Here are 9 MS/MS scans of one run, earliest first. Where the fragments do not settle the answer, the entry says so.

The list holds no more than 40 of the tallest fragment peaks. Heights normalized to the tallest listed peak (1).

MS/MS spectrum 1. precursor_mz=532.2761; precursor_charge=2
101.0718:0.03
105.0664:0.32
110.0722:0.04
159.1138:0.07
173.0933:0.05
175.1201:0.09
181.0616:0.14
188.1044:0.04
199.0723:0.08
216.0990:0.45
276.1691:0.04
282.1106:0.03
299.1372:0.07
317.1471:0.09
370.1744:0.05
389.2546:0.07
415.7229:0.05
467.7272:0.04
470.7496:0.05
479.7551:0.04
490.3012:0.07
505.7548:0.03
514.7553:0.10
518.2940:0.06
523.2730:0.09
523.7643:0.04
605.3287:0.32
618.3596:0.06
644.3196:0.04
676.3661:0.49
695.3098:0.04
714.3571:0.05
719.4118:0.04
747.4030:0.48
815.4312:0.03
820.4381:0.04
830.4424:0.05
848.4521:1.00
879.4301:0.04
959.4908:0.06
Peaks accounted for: 101.0718 is imm Q | 173.0933 is TA internal | 175.1201 is y1 | 188.1044 is a2 | 199.0723 is b2-NH3 | 216.0990 is b2 | 276.1691 is y2 | 299.1372 is b3-H2O | 317.1471 is b3 | 370.1744 is b4-H2O | 389.2546 is y3 | 415.7229 is y8-H2O^2+ | 479.7551 is y9-H2O^2+ | 518.2940 is y4 | 523.2730 is precursor-H2O^2+ | 523.7643 is precursor-NH3^2+ | 605.3287 is y5 | 676.3661 is y6 | 747.4030 is y7 | 830.4424 is y8-H2O | 848.4521 is y8 | 959.4908 is y9-NH3
Sequence: SQTAASEITR (confident)
Molecular formula: C42H74N14O18; Precursor error: +6.7 ppm; Explained intensity: 75%; Bonds covered: 8 of 9

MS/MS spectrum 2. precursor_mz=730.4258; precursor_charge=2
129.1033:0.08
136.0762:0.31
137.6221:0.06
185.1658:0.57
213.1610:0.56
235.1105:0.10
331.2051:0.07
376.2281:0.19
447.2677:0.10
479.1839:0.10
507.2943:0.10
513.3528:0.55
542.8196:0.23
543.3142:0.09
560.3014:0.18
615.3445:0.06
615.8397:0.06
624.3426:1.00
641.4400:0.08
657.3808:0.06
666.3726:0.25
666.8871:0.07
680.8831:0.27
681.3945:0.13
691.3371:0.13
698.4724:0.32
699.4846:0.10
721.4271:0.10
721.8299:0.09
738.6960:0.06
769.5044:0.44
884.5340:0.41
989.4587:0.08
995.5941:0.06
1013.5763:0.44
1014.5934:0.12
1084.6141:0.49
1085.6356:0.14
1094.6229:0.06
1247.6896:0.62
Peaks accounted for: 129.1033 is y1-H2O | 136.0762 is imm Y | 185.1658 is a2 | 213.1610 is b2 | 235.1105 is YA internal | 376.2281 is b3 | 447.2677 is b4 | 507.2943 is y9^2+ | 513.3528 is y4 | 542.8196 is y10^2+ | 615.3445 is y11-H2O^2+ | 615.8397 is y11-NH3^2+ | 624.3426 is y11^2+ | 641.4400 is y5 | 680.8831 is y12^2+ | 691.3371 is b6 | 698.4724 is y6 | 721.4271 is precursor-H2O^2+ | 769.5044 is y7 | 884.5340 is y8 | 1013.5763 is y9 | 1084.6141 is y10 | 1247.6896 is y11
Sequence: VLYAEDAGKPLRK (confident)
Molecular formula: C66H110N18O19; Precursor error: +12.0 ppm; Explained intensity: 81%; Bonds covered: 9 of 12

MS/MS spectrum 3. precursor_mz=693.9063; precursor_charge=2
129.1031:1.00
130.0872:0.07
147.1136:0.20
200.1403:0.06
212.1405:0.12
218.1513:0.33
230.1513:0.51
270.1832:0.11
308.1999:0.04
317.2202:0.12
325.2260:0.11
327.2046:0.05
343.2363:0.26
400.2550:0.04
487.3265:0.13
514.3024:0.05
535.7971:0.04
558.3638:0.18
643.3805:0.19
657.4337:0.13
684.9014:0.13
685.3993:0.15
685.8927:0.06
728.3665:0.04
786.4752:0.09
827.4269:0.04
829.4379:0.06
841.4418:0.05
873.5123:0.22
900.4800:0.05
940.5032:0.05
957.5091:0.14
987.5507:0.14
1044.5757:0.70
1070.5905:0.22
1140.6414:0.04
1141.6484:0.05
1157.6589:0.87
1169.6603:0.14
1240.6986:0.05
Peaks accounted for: 129.1031 is y1-H2O | 130.0872 is y1-NH3 | 147.1136 is y1 | 200.1403 is y2-H2O | 212.1405 is b2-H2O | 218.1513 is y2 | 230.1513 is b2 | 270.1832 is GLV internal | 317.2202 is y3 | 325.2260 is b3-H2O | 343.2363 is b3 | 400.2550 is b4 | 487.3265 is y5 | 514.3024 is b5 | 535.7971 is b11^2+ | 558.3638 is y6 | 643.3805 is y13^2+ | 657.4337 is y7 | 684.9014 is precursor-H2O^2+ | 685.3993 is precursor-H2O^2+ isotope | 786.4752 is y8 | 873.5123 is y9 | 900.4800 is b9 | 957.5091 is b10 | 987.5507 is y10 | 1044.5757 is y11 | 1070.5905 is b11 | 1140.6414 is y12-NH3 | 1141.6484 is y12-NH3 isotope | 1157.6589 is y12 | 1169.6603 is b12 | 1240.6986 is b13
Sequence: TKLGNSEVAGLVAK (confident)
Molecular formula: C60H107N17O20; Precursor error: +7.4 ppm; Explained intensity: 95%; Bonds covered: 13 of 13

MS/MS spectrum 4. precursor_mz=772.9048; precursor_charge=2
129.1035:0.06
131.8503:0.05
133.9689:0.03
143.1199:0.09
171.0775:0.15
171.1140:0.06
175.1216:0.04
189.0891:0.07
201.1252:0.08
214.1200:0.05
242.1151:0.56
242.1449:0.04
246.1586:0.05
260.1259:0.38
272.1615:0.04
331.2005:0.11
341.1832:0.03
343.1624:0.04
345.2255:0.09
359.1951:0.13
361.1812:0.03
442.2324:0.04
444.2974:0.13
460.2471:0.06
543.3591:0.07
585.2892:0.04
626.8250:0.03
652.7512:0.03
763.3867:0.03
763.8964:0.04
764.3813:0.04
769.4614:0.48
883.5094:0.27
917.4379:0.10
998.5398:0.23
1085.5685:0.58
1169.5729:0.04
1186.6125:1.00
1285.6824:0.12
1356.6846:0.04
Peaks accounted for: 143.1199 is AV-CO internal | 171.0775 is b2-H2O | 171.1140 is AV internal | 175.1216 is y1 | 189.0891 is b2 | 201.1252 is VT internal | 242.1151 is b3-H2O | 246.1586 is y2 | 260.1259 is b3 | 272.1615 is TAV internal | 331.2005 is a4 | 341.1832 is b4-H2O | 345.2255 is y3 | 359.1951 is b4 | 442.2324 is b5-H2O | 444.2974 is y4 | 460.2471 is b5 | 543.3591 is y5 | 585.2892 is y11-NH3^2+ | 763.8964 is precursor-H2O^2+ | 764.3813 is precursor-NH3^2+ | 769.4614 is y7 | 883.5094 is y8 | 998.5398 is y9 | 1085.5685 is y10 | 1169.5729 is y11-NH3 | 1186.6125 is y11 | 1285.6824 is y12
Sequence: STAVTSDNPEVVVAR (confident)
Molecular formula: C64H109N19O25; Precursor error: +7.0 ppm; Explained intensity: 90%; Bonds covered: 12 of 14

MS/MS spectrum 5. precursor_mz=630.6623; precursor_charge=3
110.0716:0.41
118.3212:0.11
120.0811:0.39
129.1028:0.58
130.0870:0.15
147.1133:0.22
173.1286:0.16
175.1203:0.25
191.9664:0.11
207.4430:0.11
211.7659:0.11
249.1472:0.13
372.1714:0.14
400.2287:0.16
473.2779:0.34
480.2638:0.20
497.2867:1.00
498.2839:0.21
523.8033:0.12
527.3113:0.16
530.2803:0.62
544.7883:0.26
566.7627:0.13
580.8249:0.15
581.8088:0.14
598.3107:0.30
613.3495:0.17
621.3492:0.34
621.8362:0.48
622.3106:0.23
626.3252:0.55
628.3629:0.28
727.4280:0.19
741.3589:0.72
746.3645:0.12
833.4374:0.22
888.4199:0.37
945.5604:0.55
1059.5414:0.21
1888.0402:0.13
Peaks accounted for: 120.0811 is imm F | 173.1286 is a2 | 175.1203 is y1 | 249.1472 is y4^2+ | 400.2287 is y3 | 480.2638 is y4-NH3 | 497.2867 is y4 | 626.3252 is y5 | 628.3629 is b6 | 727.4280 is b7 | 741.3589 is y6 | 888.4199 is y7
Sequence: TVKAEVVSSTFDEPPQR (confident)
Molecular formula: C82H132N22O29; Precursor error: +6.4 ppm; Explained intensity: 39%; Bonds covered: 8 of 16

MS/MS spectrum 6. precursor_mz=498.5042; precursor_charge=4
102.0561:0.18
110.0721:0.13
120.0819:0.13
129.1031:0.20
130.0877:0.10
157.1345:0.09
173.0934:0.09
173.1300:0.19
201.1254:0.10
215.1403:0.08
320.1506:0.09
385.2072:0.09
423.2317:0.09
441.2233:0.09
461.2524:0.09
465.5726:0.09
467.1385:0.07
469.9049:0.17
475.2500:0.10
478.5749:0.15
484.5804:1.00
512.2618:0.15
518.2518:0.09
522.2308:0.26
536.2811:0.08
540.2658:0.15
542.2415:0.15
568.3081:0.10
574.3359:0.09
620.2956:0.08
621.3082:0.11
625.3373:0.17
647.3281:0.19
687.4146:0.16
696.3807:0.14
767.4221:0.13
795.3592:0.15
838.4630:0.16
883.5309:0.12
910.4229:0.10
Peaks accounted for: 102.0561 is imm E | 110.0721 is imm H | 120.0819 is imm F | 320.1506 is b6^2+ | 441.2233 is y3 | 475.2500 is y9-H2O^2+ | 512.2618 is y4 | 542.2415 is b5 | 625.3373 is y5 | 696.3807 is y6 | 767.4221 is y7 | 838.4630 is y8 | 910.4229 is b9
Sequence: FGHAEPAEALEAAALAHER at M+1 (fairly confident)
Molecular formula: C87H132N26O28; Explained intensity: 29%; Bonds covered: 9 of 18

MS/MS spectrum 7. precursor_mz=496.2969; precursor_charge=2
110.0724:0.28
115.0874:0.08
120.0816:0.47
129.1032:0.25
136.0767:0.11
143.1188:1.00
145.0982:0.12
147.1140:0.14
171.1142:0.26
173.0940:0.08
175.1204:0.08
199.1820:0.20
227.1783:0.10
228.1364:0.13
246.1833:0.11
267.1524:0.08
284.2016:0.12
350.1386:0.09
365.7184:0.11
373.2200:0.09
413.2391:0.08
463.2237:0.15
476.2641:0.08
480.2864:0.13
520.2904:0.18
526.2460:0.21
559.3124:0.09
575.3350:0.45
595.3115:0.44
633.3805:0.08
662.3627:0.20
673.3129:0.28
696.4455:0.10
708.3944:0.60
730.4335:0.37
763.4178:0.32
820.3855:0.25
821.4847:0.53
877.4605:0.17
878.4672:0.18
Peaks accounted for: 129.1032 is y1-H2O | 136.0767 is imm Y | 143.1188 is a2 | 147.1140 is y1 | 171.1142 is b2 | 246.1833 is y2 | 284.2016 is b3 | 350.1386 is DAY internal | 463.2237 is LDAY internal | 480.2864 is y4 | 595.3115 is y5 | 708.3944 is y6 | 821.4847 is y7
Sequence: GILLDAYVK (confident)
Molecular formula: C47H78N10O13; Precursor error: +4.3 ppm; Explained intensity: 45%; Bonds covered: 6 of 8

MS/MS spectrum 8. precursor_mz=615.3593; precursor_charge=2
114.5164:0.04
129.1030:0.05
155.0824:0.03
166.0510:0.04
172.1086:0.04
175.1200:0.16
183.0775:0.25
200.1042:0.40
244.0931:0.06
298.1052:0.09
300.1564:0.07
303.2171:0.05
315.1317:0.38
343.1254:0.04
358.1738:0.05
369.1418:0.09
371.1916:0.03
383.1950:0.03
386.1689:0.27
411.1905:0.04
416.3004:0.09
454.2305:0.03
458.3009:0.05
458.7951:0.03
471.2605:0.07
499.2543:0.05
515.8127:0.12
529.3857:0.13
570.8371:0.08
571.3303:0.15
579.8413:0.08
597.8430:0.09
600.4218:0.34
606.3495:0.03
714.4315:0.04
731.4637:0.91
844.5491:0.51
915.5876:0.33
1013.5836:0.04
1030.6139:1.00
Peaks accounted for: 172.1086 is a2 | 175.1200 is y1 | 183.0775 is b2-NH3 | 200.1042 is b2 | 244.0931 is QD internal | 298.1052 is b3-NH3 | 300.1564 is DAI internal | 303.2171 is y2 | 315.1317 is b3 | 358.1738 is a4 | 369.1418 is b4-NH3 | 386.1689 is b4 | 416.3004 is y3 | 458.3009 is y8^2+ | 471.2605 is a5 | 499.2543 is b5 | 515.8127 is y9^2+ | 529.3857 is y4 | 570.8371 is y10-H2O^2+ | 571.3303 is y10-NH3^2+ | 579.8413 is y10^2+ | 600.4218 is y5 | 606.3495 is precursor-H2O^2+ | 714.4315 is y6-NH3 | 731.4637 is y6 | 844.5491 is y7 | 915.5876 is y8 | 1013.5836 is y9-NH3 | 1030.6139 is y9
Sequence: AQDAIMALLKR (confident)
Molecular formula: C53H96N16O15S; Precursor error: +6.4 ppm; Explained intensity: 93%; Bonds covered: 10 of 10

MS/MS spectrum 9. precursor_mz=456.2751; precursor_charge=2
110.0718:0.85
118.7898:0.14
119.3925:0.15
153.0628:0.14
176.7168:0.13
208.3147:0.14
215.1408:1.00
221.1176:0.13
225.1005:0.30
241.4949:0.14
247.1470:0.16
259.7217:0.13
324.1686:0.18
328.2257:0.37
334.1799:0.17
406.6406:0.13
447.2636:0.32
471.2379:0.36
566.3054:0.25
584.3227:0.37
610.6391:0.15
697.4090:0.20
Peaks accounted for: 215.1408 is b2 | 447.2636 is precursor-H2O^2+ | 697.4090 is y5
Sequence: LTFVYLR (tentative)

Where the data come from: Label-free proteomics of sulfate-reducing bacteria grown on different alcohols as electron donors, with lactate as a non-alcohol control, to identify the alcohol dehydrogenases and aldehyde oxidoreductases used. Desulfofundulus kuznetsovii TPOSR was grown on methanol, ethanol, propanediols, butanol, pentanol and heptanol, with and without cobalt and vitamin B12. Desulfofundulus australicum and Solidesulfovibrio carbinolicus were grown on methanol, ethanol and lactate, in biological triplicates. Recorded for this sample: material: cells; genotype: wild type; treatment: electron donor: ethanol; dose: 20 mM; medium: sulfate basal medium with cobalt and vitamin B12; time: mid-exponential phase. The digest was prepared with trypsin. Which instrument and fragmentation? Orbitrap Exploris 480 and HCD.